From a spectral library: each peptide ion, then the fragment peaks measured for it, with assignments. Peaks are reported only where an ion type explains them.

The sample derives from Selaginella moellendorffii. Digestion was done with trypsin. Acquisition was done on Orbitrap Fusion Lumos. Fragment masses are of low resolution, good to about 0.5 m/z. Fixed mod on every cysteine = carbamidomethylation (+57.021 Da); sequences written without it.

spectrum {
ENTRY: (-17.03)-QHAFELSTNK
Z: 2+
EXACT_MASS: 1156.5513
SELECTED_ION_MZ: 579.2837
(249.09,12%) b2
(449.30,10%) y4 or b4-H2O
(467.19,20%) b4
(524.10,9%) y9^2
(570.61,100%) parent-H2O^2
(596.49,13%) b5
(691.46,26%) y6 or b6-H2O
(709.50,23%) b6
(710.63,8%) b6 isotope
(838.59,17%) y7
(839.61,10%) y7 isotope
(909.69,22%) y8
(910.77,11%) y8 isotope
(1029.73,7%) y9-NH3
}
Estimated confidence: confident

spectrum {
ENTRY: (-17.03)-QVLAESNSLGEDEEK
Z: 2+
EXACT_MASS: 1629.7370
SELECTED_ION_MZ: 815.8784
(395.39,21%) b4
(520.43,40%) y4
(524.43,27%) b5
(706.56,93%) y6
(807.10,100%) parent-H2O^2
(1020.73,21%) y9
(1107.69,66%) y10
(1108.74,29%) y10 isotope
}
Estimated confidence: probable